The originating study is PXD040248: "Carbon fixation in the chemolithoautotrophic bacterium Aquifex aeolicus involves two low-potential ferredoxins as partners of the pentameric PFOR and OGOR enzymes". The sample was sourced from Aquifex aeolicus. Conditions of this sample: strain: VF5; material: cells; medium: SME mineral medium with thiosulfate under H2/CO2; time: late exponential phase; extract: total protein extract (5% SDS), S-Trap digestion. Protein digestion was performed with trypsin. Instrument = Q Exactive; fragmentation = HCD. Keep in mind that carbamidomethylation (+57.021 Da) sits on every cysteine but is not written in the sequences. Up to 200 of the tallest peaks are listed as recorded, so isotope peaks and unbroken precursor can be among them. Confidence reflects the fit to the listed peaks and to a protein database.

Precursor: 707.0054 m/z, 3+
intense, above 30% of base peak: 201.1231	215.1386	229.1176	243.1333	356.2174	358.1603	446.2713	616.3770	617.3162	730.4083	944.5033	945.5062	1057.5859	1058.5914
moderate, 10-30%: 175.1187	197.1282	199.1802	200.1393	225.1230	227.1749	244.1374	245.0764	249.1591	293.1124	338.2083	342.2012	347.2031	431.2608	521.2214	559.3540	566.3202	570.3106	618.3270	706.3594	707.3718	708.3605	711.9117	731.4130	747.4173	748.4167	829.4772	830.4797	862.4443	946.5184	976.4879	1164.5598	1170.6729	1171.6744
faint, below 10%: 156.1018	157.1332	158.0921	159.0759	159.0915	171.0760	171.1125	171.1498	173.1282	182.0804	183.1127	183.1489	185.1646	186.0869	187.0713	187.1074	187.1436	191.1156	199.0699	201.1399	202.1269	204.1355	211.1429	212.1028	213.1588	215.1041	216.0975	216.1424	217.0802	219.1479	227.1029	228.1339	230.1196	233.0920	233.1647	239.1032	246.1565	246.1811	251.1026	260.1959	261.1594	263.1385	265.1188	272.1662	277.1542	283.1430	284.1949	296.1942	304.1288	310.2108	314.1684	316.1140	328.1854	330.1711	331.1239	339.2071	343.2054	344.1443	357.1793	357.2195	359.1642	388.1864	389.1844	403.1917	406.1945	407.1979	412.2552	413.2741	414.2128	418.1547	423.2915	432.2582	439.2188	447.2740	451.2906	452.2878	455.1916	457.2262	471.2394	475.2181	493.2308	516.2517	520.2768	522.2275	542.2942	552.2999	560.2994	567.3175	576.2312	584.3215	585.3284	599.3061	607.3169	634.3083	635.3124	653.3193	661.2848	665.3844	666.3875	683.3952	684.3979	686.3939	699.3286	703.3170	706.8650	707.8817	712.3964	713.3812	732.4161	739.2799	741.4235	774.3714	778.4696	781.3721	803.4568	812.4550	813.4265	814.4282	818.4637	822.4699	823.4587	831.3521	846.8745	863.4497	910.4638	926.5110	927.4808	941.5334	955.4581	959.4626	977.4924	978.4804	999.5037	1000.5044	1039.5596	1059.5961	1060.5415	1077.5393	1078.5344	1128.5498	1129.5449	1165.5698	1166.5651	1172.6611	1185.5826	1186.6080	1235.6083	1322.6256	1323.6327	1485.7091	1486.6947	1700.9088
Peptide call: DIEYIYSASTNDMGIVTAR
Chance of being right: 0.99
Other contenders: -
Theoretical neutral mass: 2117.9939 Da
Error: +0.2 ppm
Bonds covered: 17 of 18
Organism: Aquifex aeolicus
Precursor neutral mass: 2117.994 Da
Fragment annotation:
| m/z | ion |
|---|---|
| 158.0921 | y1-NH3 |
| 175.1187 | y1 |
| 201.1231 | a2 |
| 202.1269 | a2 13C |
| 229.1176 | b2 |
| 230.1196 | b2 13C |
| 246.1565 | y2 |
| 331.1239 | internal TND |
| 347.2031 | y3 |
| 358.1603 | b3 |
| 359.1642 | b3 13C |
| 388.1864 | internal IEY-H2O |
| 406.1945 | internal IEY |
| 407.1979 | internal IEY 13C |
| 418.1547 | internal STND |
| 446.2713 | y4 |
| 447.2740 | y4 13C |
| 493.2308 | a4 |
| 521.2214 | b4 |
| 522.2275 | b4 13C |
| 559.3540 | y5 |
| 616.3770 | y6 |
| 634.3083 | b5 |
| 635.3124 | b5 13C |
| 747.4173 | y7 |
| 748.4167 | y7 13C |
| 862.4443 | y8 |
| 863.4497 | y8 13C |
| 959.4626 | y9-NH3 |
| 976.4879 | y9 |
| 977.4924 | y9 13C |
| 1077.5393 | y10 |
| 1078.5344 | y10 13C |
| 1164.5598 | y11 |
| 1165.5698 | y11 13C |
| 1166.5651 | y11 13C2 |
| 1235.6083 | y12 |
| 1322.6256 | y13 |
| 1323.6327 | y13 13C |
| 1485.7091 | y14 |
Apparently also in the isolation window: ELLLDVLGEGQVK/2 at m/z 706.90, with b2 243.1333, y2 246.1811, b3 356.2174, y4 431.2608, y5 560.2994, b6 683.3952, y7 730.4083, y8 829.4772, y9 944.5033, b10 1039.5596, y10 1057.5859, y11 1170.6729